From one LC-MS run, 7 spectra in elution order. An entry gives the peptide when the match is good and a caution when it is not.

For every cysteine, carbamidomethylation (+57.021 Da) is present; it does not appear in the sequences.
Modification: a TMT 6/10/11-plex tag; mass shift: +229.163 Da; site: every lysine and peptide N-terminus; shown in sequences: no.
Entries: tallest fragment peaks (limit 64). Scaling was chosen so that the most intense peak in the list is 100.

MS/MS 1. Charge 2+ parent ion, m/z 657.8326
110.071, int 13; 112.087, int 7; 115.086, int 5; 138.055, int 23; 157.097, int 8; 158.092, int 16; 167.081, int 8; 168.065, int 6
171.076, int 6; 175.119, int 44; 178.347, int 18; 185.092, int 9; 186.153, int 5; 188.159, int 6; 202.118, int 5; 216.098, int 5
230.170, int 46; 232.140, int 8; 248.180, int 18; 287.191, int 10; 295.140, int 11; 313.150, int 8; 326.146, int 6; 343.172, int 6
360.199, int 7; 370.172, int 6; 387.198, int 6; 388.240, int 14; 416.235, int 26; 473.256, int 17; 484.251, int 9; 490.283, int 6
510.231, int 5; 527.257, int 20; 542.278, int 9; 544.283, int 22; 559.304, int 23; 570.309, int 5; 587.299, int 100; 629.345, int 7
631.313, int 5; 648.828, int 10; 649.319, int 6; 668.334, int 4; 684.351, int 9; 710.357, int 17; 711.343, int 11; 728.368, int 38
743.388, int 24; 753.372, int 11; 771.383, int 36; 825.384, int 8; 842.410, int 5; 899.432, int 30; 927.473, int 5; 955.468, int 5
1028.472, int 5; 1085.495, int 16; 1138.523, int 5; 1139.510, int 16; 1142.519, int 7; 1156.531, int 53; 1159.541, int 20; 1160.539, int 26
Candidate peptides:
  GEGNPSPSQGR (prob. 0.99)
Chemical formula: C50[13C]4H88N17[15N]O20 | Theoretical neutral mass: 1313.6527 Da | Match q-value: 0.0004 | Precursor neutral mass: 1313.651 Da | Termini: one end was not made by the enzyme
Peak labels:
110.071, int 13 <unassigned>; 112.087, int 7 <imm R-NH3>; 115.086, int 5 <unassigned>; 138.055, int 23 <unassigned>; 157.097, int 8 <PS-CO internal>; 158.092, int 16 <y1-NH3>; 167.081, int 8 <PS-H2O internal>; 168.065, int 6 <unassigned>
171.076, int 6 <unassigned>; 175.119, int 44 <y1>; 178.347, int 18 <unassigned>; 185.092, int 9 <PS internal>; 186.153, int 5 <unassigned>; 188.159, int 6 <unassigned>; 202.118, int 5 <unassigned>; 216.098, int 5 <SQ internal>
230.170, int 46 <cleaved tag>; 232.140, int 8 <y2>; 248.180, int 18 <unassigned>; 287.191, int 10 <b1>; 295.140, int 11 <PSQ-H2O internal>; 313.150, int 8 <PSQ internal>; 326.146, int 6 <unassigned>; 343.172, int 6 <y3-NH3>
360.199, int 7 <y3>; 370.172, int 6 <PSQG internal>; 387.198, int 6 <unassigned>; 388.240, int 14 <a2>; 416.235, int 26 <b2>; 473.256, int 17 <b3>; 484.251, int 9 <unassigned>; 490.283, int 6 <unassigned>
510.231, int 5 <unassigned>; 527.257, int 20 <y5-NH3>; 542.278, int 9 <unassigned>; 544.283, int 22 <y5>; 559.304, int 23 <a4>; 570.309, int 5 <unassigned>; 587.299, int 100 <b4>; 629.345, int 7 <unassigned>
631.313, int 5 <y6>; 648.828, int 10 <precursor-H2O(2+)>; 649.319, int 6 <precursor-NH3(2+)>; 668.334, int 4 <unassigned>; 684.351, int 9 <b5>; 710.357, int 17 <y7-H2O>; 711.343, int 11 <y7-NH3>; 728.368, int 38 <y7>
743.388, int 24 <a6>; 753.372, int 11 <b6-H2O>; 771.383, int 36 <b6>; 825.384, int 8 <y8-NH3>; 842.410, int 5 <y8>; 899.432, int 30 <y9>; 927.473, int 5 <a8>; 955.468, int 5 <b8>
1028.472, int 5 <y10>; 1085.495, int 16 <unassigned>; 1138.523, int 5 <unassigned>; 1139.510, int 16 <unassigned>; 1142.519, int 7 <unassigned>; 1156.531, int 53 <unassigned>; 1159.541, int 20 <unassigned>; 1160.539, int 26 <unassigned>

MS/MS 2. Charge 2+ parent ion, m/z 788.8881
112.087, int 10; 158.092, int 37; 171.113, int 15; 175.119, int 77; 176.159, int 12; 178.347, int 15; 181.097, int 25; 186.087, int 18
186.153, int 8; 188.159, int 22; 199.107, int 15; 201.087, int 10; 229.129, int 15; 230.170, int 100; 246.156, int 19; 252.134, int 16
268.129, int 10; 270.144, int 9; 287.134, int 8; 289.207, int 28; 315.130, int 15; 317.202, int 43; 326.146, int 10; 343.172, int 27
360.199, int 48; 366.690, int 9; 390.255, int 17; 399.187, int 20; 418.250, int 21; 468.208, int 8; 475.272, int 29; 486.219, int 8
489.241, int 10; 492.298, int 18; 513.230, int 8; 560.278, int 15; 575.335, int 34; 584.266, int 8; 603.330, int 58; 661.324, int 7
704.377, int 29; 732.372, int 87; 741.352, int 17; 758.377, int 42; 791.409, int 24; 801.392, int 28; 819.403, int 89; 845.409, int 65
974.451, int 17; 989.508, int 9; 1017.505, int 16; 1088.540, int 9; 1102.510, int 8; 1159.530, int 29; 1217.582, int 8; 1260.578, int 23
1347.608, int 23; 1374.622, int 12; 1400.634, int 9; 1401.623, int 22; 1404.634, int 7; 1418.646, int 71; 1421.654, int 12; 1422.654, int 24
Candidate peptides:
  STGQESPTAENAR (prob. 0.99)
Chemical formula: C60[13C]4H106N19[15N]O26 | Theoretical neutral mass: 1575.7692 Da | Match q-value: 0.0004 | Precursor neutral mass: 1575.762 Da | Termini: one end was not made by the enzyme
Peak labels:
112.087, int 10 <imm R-NH3>; 158.092, int 37 <y1-NH3>; 171.113, int 15 <PT-CO internal>; 175.119, int 77 <y1>; 176.159, int 12 <unassigned>; 178.347, int 15 <unassigned>; 181.097, int 25 <PT-H2O internal>; 186.087, int 18 <GQ internal>
186.153, int 8 <unassigned>; 188.159, int 22 <unassigned>; 199.107, int 15 <PT internal>; 201.087, int 10 <AE internal>; 229.129, int 15 <y2-NH3>; 230.170, int 100 <cleaved tag>; 246.156, int 19 <y2>; 252.134, int 16 <PTA-H2O internal>
268.129, int 10 <unassigned>; 270.144, int 9 <PTA internal>; 287.134, int 8 <TGQ internal>; 289.207, int 28 <a1>; 315.130, int 15 <GQE internal>; 317.202, int 43 <b1>; 326.146, int 10 <unassigned>; 343.172, int 27 <y3-NH3>
360.199, int 48 <y3>; 366.690, int 9 <unassigned>; 390.255, int 17 <a2>; 399.187, int 20 <PTAE internal>; 418.250, int 21 <b2>; 468.208, int 8 <unassigned>; 475.272, int 29 <b3>; 486.219, int 8 <unassigned>
489.241, int 10 <y4>; 492.298, int 18 <unassigned>; 513.230, int 8 <PTAEN internal>; 560.278, int 15 <y5>; 575.335, int 34 <a4>; 584.266, int 8 <PTAENA internal>; 603.330, int 58 <b4>; 661.324, int 7 <y6>
704.377, int 29 <a5>; 732.372, int 87 <b5>; 741.352, int 17 <y7-NH3>; 758.377, int 42 <y7>; 791.409, int 24 <a6>; 801.392, int 28 <b6-H2O>; 819.403, int 89 <b6>; 845.409, int 65 <y8>
974.451, int 17 <y9>; 989.508, int 9 <a8>; 1017.505, int 16 <b8>; 1088.540, int 9 <b9>; 1102.510, int 8 <y10>; 1159.530, int 29 <y11>; 1217.582, int 8 <b10>; 1260.578, int 23 <y12>
1347.608, int 23 <unassigned>; 1374.622, int 12 <unassigned>; 1400.634, int 9 <unassigned>; 1401.623, int 22 <unassigned>; 1404.634, int 7 <unassigned>; 1418.646, int 71 <unassigned>; 1421.654, int 12 <unassigned>; 1422.654, int 24 <unassigned>

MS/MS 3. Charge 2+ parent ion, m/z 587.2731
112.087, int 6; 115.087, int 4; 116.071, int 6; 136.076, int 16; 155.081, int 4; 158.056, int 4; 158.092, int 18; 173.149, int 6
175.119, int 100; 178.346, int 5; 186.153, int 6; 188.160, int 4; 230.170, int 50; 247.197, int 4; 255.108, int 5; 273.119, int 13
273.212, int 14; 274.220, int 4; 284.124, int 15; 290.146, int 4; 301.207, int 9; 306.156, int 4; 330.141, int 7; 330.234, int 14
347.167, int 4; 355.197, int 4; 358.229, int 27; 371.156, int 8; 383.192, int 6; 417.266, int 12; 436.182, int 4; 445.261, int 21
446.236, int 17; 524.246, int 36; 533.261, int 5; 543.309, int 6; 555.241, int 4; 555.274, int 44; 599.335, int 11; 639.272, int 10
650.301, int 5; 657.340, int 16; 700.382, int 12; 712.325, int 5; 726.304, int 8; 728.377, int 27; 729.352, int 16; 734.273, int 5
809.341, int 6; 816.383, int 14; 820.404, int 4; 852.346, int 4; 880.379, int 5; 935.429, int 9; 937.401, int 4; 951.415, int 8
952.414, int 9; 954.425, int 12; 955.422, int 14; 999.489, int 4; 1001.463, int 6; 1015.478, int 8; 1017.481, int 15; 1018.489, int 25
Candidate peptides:
  AM[Oxidation]SDAYDR (prob. 0.98)
Chemical formula: C45[13C]4H77N12[15N]O18S | Theoretical neutral mass: 1172.5335 Da | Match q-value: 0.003 | Precursor neutral mass: 1172.532 Da | Termini: one end was not made by the enzyme
Peak labels:
112.087, int 6 <imm R-NH3>; 115.087, int 4 <unassigned>; 116.071, int 6 <unassigned>; 136.076, int 16 <imm Y>; 155.081, int 4 <unassigned>; 158.056, int 4 <unassigned>; 158.092, int 18 <y1-NH3>; 173.149, int 6 <unassigned>
175.119, int 100 <y1>; 178.346, int 5 <unassigned>; 186.153, int 6 <unassigned>; 188.160, int 4 <unassigned>; 230.170, int 50 <cleaved tag>; 247.197, int 4 <unassigned>; 255.108, int 5 <unassigned>; 273.119, int 13 <y2-NH3>
273.212, int 14 <a1>; 274.220, int 4 <unassigned>; 284.124, int 15 <unassigned>; 290.146, int 4 <y2>; 301.207, int 9 <b1>; 306.156, int 4 <unassigned>; 330.141, int 7 <unassigned>; 330.234, int 14 <unassigned>
347.167, int 4 <unassigned>; 355.197, int 4 <unassigned>; 358.229, int 27 <unassigned>; 371.156, int 8 <unassigned>; 383.192, int 6 <unassigned>; 417.266, int 12 <unassigned>; 436.182, int 4 <y3-NH3>; 445.261, int 21 <unassigned>
446.236, int 17 <unassigned>; 524.246, int 36 <y4>; 533.261, int 5 <unassigned>; 543.309, int 6 <unassigned>; 555.241, int 4 <unassigned>; 555.274, int 44 <precursor-CH4SO(2+)>; 599.335, int 11 <unassigned>; 639.272, int 10 <y5>
650.301, int 5 <b4>; 657.340, int 16 <b5-CH4SO>; 700.382, int 12 <unassigned>; 712.325, int 5 <unassigned>; 726.304, int 8 <y6>; 728.377, int 27 <unassigned>; 729.352, int 16 <unassigned>; 734.273, int 5 <unassigned>
809.341, int 6 <y7-CH4SO>; 816.383, int 14 <unassigned>; 820.404, int 4 <b6-CH4SO>; 852.346, int 4 <unassigned>; 880.379, int 5 <unassigned>; 935.429, int 9 <b7-CH4SO>; 937.401, int 4 <unassigned>; 951.415, int 8 <unassigned>
952.414, int 9 <unassigned>; 954.425, int 12 <unassigned>; 955.422, int 14 <unassigned>; 999.489, int 4 <unassigned>; 1001.463, int 6 <unassigned>; 1015.478, int 8 <unassigned>; 1017.481, int 15 <unassigned>; 1018.489, int 25 <unassigned>

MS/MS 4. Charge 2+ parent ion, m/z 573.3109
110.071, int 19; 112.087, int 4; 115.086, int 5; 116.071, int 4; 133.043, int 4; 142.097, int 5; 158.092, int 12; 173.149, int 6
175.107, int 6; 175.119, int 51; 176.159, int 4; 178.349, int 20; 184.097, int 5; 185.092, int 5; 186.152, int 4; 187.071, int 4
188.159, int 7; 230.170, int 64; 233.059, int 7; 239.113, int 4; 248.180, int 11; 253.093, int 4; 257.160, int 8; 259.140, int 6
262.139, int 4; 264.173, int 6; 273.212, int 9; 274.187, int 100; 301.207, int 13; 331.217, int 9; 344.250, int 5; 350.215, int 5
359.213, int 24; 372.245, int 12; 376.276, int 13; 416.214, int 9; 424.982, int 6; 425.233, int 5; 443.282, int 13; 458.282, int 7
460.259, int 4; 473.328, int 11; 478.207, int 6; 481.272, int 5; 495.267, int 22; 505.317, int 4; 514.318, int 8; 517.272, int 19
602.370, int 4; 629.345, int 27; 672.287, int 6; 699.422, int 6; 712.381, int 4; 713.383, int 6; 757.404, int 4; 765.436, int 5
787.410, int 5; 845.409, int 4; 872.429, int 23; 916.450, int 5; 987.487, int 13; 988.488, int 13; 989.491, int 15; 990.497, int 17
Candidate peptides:
  AAAADAGDVR (prob. 0.99)
Chemical formula: C44[13C]4H81N14[15N]O17 | Theoretical neutral mass: 1144.6039 Da | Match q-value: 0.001 | Precursor neutral mass: 1144.607 Da | Termini: one end was not made by the enzyme
Peak labels:
110.071, int 19 <unassigned>; 112.087, int 4 <imm R-NH3>; 115.086, int 5 <unassigned>; 116.071, int 4 <unassigned>; 133.043, int 4 <unassigned>; 142.097, int 5 <unassigned>; 158.092, int 12 <y1-NH3>; 173.149, int 6 <unassigned>
175.107, int 6 <unassigned>; 175.119, int 51 <y1>; 176.159, int 4 <unassigned>; 178.349, int 20 <unassigned>; 184.097, int 5 <unassigned>; 185.092, int 5 <unassigned>; 186.152, int 4 <unassigned>; 187.071, int 4 <AD internal>
188.159, int 7 <unassigned>; 230.170, int 64 <cleaved tag>; 233.059, int 7 <unassigned>; 239.113, int 4 <unassigned>; 248.180, int 11 <unassigned>; 253.093, int 4 <unassigned>; 257.160, int 8 <y2-NH3>; 259.140, int 6 <y5(2+)>
262.139, int 4 <unassigned>; 264.173, int 6 <unassigned>; 273.212, int 9 <a1>; 274.187, int 100 <y2>; 301.207, int 13 <b1>; 331.217, int 9 <unassigned>; 344.250, int 5 <a2>; 350.215, int 5 <unassigned>
359.213, int 24 <unassigned>; 372.245, int 12 <b2>; 376.276, int 13 <unassigned>; 416.214, int 9 <unassigned>; 424.982, int 6 <unassigned>; 425.233, int 5 <unassigned>; 443.282, int 13 <b3>; 458.282, int 7 <unassigned>
460.259, int 4 <unassigned>; 473.328, int 11 <unassigned>; 478.207, int 6 <unassigned>; 481.272, int 5 <unassigned>; 495.267, int 22 <unassigned>; 505.317, int 4 <unassigned>; 514.318, int 8 <b4>; 517.272, int 19 <y5>
602.370, int 4 <unassigned>; 629.345, int 27 <b5>; 672.287, int 6 <unassigned>; 699.422, int 6 <unassigned>; 712.381, int 4 <unassigned>; 713.383, int 6 <unassigned>; 757.404, int 4 <b7>; 765.436, int 5 <unassigned>
787.410, int 5 <unassigned>; 845.409, int 4 <y9>; 872.429, int 23 <b8>; 916.450, int 5 <unassigned>; 987.487, int 13 <unassigned>; 988.488, int 13 <unassigned>; 989.491, int 15 <unassigned>; 990.497, int 17 <unassigned>

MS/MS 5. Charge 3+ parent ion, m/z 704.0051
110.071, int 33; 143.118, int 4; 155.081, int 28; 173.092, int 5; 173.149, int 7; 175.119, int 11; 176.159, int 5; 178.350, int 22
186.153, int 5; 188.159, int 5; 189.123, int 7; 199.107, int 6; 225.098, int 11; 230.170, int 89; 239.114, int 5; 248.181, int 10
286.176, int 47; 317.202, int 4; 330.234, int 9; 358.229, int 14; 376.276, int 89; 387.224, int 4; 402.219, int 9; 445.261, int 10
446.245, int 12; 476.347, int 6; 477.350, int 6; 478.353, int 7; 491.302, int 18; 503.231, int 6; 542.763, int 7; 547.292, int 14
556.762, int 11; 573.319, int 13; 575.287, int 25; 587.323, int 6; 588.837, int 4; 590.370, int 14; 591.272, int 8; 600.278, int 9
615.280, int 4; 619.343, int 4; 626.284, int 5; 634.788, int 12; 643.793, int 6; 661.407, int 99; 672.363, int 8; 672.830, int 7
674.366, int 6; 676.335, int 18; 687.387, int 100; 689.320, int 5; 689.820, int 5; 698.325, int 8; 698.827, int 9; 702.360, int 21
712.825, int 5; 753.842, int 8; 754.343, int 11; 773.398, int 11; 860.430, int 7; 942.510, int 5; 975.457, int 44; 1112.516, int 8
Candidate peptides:
  QSQEASN[Deamidated]HSSHTAQTPGI (prob. 0.99)
Chemical formula: C83[13C]4H137N26[15N]O34 | Theoretical neutral mass: 2108.9926 Da | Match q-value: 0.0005 | Precursor neutral mass: 2108.993 Da
Peak labels:
110.071, int 33 <imm H>; 143.118, int 4 <unassigned>; 155.081, int 28 <unassigned>; 173.092, int 5 <unassigned>; 173.149, int 7 <unassigned>; 175.119, int 11 <unassigned>; 176.159, int 5 <unassigned>; 178.350, int 22 <unassigned>
186.153, int 5 <unassigned>; 188.159, int 5 <unassigned>; 189.123, int 7 <y2>; 199.107, int 6 <unassigned>; 225.098, int 11 <unassigned>; 230.170, int 89 <cleaved tag>; 239.114, int 5 <unassigned>; 248.181, int 10 <unassigned>
286.176, int 47 <y3>; 317.202, int 4 <unassigned>; 330.234, int 9 <a1>; 358.229, int 14 <b1>; 376.276, int 89 <unassigned>; 387.224, int 4 <y4>; 402.219, int 9 <unassigned>; 445.261, int 10 <b2>
446.245, int 12 <unassigned>; 476.347, int 6 <unassigned>; 477.350, int 6 <unassigned>; 478.353, int 7 <unassigned>; 491.302, int 18 <unassigned>; 503.231, int 6 <unassigned>; 542.763, int 7 <unassigned>; 547.292, int 14 <unassigned>
556.762, int 11 <b8(2+)>; 573.319, int 13 <b3>; 575.287, int 25 <unassigned>; 587.323, int 6 <unassigned>; 588.837, int 4 <unassigned>; 590.370, int 14 <unassigned>; 591.272, int 8 <b9-H2O(2+)>; 600.278, int 9 <b9(2+)>
615.280, int 4 <unassigned>; 619.343, int 4 <unassigned>; 626.284, int 5 <unassigned>; 634.788, int 12 <b10-H2O(2+)>; 643.793, int 6 <b10(2+)>; 661.407, int 99 <unassigned>; 672.363, int 8 <unassigned>; 672.830, int 7 <unassigned>
674.366, int 6 <a4>; 676.335, int 18 <unassigned>; 687.387, int 100 <unassigned>; 689.320, int 5 <unassigned>; 689.820, int 5 <unassigned>; 698.325, int 8 <precursor-NH3(3+)>; 698.827, int 9 <unassigned>; 702.360, int 21 <b4>
712.825, int 5 <unassigned>; 753.842, int 8 <b12-H2O(2+)>; 754.343, int 11 <b12-H2O(2+)+i>; 773.398, int 11 <b5>; 860.430, int 7 <b6>; 942.510, int 5 <unassigned>; 975.457, int 44 <b7>; 1112.516, int 8 <b8>

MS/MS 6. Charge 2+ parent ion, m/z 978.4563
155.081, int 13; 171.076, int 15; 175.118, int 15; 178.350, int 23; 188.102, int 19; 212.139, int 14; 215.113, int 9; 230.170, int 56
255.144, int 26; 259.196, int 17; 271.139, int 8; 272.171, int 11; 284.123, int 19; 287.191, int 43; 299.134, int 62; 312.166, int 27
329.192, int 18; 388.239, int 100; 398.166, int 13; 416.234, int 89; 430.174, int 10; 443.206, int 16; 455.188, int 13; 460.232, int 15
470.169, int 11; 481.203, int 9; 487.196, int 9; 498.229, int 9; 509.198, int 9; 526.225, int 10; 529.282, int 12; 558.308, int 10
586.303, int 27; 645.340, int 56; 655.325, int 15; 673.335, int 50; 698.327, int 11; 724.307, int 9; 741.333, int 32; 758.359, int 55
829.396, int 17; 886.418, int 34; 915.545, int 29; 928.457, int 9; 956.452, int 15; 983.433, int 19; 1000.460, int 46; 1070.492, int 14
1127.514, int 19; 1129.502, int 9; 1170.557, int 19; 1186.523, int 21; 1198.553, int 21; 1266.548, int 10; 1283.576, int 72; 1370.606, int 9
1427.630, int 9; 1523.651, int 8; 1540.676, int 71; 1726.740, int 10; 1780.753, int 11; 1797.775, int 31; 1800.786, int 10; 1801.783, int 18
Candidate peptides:
  GEP[Oxidation]GSPGENGAP[Oxidation]GQMGPR (prob. 0.75)
Precursor neutral mass: 1954.898 Da
Peak labels:
155.081, int 13 <PG internal>; 171.076, int 15 <P[Oxidation]G internal>; 175.118, int 15 <y1>; 178.350, int 23 <unassigned>; 188.102, int 19 <unassigned>; 212.139, int 14 <unassigned>; 215.113, int 9 <unassigned>; 230.170, int 56 <cleaved tag>
255.144, int 26 <y2-NH3>; 259.196, int 17 <a1>; 271.139, int 8 <unassigned>; 272.171, int 11 <y2>; 284.123, int 19 <PGE internal>; 287.191, int 43 <b1>; 299.134, int 62 <P[Oxidation]GQ internal>; 312.166, int 27 <y3-NH3>
329.192, int 18 <y3>; 388.239, int 100 <a2>; 398.166, int 13 <PGEN internal>; 416.234, int 89 <b2>; 430.174, int 10 <P[Oxidation]GQM internal>; 443.206, int 16 <y4-NH3>; 455.188, int 13 <PGENG internal>; 460.232, int 15 <y4>
470.169, int 11 <unassigned>; 481.203, int 9 <unassigned>; 487.196, int 9 <P[Oxidation]GQMG internal>; 498.229, int 9 <unassigned>; 509.198, int 9 <unassigned>; 526.225, int 10 <PGENGA internal>; 529.282, int 12 <b3>; 558.308, int 10 <a4>
586.303, int 27 <b4>; 645.340, int 56 <a5>; 655.325, int 15 <b5-H2O>; 673.335, int 50 <b5>; 698.327, int 11 <unassigned>; 724.307, int 9 <unassigned>; 741.333, int 32 <y7-NH3>; 758.359, int 55 <y7>
829.396, int 17 <y8>; 886.418, int 34 <y9>; 915.545, int 29 <unassigned>; 928.457, int 9 <a8>; 956.452, int 15 <b8>; 983.433, int 19 <y10-NH3>; 1000.460, int 46 <y10>; 1070.492, int 14 <b9>
1127.514, int 19 <b10>; 1129.502, int 9 <y11>; 1170.557, int 19 <a11>; 1186.523, int 21 <y12>; 1198.553, int 21 <b11>; 1266.548, int 10 <y13-NH3>; 1283.576, int 72 <y13>; 1370.606, int 9 <y14>
1427.630, int 9 <y15>; 1523.651, int 8 <y16-NH3>; 1540.676, int 71 <y16>; 1726.740, int 10 <unassigned>; 1780.753, int 11 <unassigned>; 1797.775, int 31 <unassigned>; 1800.786, int 10 <unassigned>; 1801.783, int 18 <unassigned>

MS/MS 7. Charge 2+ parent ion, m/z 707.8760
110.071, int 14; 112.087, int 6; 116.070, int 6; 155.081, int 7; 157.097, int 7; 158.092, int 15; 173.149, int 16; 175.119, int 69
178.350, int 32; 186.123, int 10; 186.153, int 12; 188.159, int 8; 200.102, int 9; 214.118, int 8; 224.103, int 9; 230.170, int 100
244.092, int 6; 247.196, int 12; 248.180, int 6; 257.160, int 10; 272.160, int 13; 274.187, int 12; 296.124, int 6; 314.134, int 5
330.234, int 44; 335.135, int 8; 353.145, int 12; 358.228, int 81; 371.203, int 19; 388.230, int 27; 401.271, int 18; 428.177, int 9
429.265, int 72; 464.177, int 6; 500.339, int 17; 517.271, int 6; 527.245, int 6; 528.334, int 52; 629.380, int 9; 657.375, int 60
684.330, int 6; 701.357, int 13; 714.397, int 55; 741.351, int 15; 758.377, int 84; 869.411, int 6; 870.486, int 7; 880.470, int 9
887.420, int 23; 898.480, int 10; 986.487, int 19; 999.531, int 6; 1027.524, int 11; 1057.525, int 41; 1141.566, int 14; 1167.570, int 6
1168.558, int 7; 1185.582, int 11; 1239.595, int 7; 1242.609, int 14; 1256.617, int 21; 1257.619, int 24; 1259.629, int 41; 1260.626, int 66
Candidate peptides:
  QAVEGPSENVR (prob. 0.99)
Chemical formula: C56[13C]4H100N17[15N]O21 | Theoretical neutral mass: 1413.7415 Da | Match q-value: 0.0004 | Precursor neutral mass: 1413.737 Da | Termini: one end was not made by the enzyme
Peak labels:
110.071, int 14 <unassigned>; 112.087, int 6 <imm R-NH3>; 116.070, int 6 <unassigned>; 155.081, int 7 <GP internal>; 157.097, int 7 <unassigned>; 158.092, int 15 <y1-NH3>; 173.149, int 16 <unassigned>; 175.119, int 69 <y1>
178.350, int 32 <unassigned>; 186.123, int 10 <NV-CO internal>; 186.153, int 12 <unassigned>; 188.159, int 8 <unassigned>; 200.102, int 9 <unassigned>; 214.118, int 8 <NV internal>; 224.103, int 9 <unassigned>; 230.170, int 100 <cleaved tag>
244.092, int 6 <EN internal>; 247.196, int 12 <unassigned>; 248.180, int 6 <unassigned>; 257.160, int 10 <y2-NH3>; 272.160, int 13 <unassigned>; 274.187, int 12 <y2>; 296.124, int 6 <PSE-H2O internal>; 314.134, int 5 <PSE internal>
330.234, int 44 <a1>; 335.135, int 8 <unassigned>; 353.145, int 12 <unassigned>; 358.228, int 81 <b1>; 371.203, int 19 <y3-NH3>; 388.230, int 27 <y3>; 401.271, int 18 <a2>; 428.177, int 9 <PSEN internal>
429.265, int 72 <b2>; 464.177, int 6 <unassigned>; 500.339, int 17 <a3>; 517.271, int 6 <y4>; 527.245, int 6 <PSENV internal>; 528.334, int 52 <b3>; 629.380, int 9 <a4>; 657.375, int 60 <b4>
684.330, int 6 <y6-NH3>; 701.357, int 13 <y6>; 714.397, int 55 <b5>; 741.351, int 15 <y7-NH3>; 758.377, int 84 <y7>; 869.411, int 6 <y8-H2O>; 870.486, int 7 <a7>; 880.470, int 9 <b7-H2O>
887.420, int 23 <y8>; 898.480, int 10 <b7>; 986.487, int 19 <y9>; 999.531, int 6 <a8>; 1027.524, int 11 <b8>; 1057.525, int 41 <y10>; 1141.566, int 14 <b9>; 1167.570, int 6 <unassigned>
1168.558, int 7 <unassigned>; 1185.582, int 11 <unassigned>; 1239.595, int 7 <unassigned>; 1242.609, int 14 <unassigned>; 1256.617, int 21 <unassigned>; 1257.619, int 24 <unassigned>; 1259.629, int 41 <unassigned>; 1260.626, int 66 <unassigned>

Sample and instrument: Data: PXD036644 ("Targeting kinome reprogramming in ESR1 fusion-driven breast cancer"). The study covers Homo sapiens and Mus musculus. Experimental condition: material: patient-derived xenograft tumor; clinical group: ER-positive breast cancer; fraction: 05. The proteins had been digested by trypsin. Instrument: LTQ Orbitrap, HCD.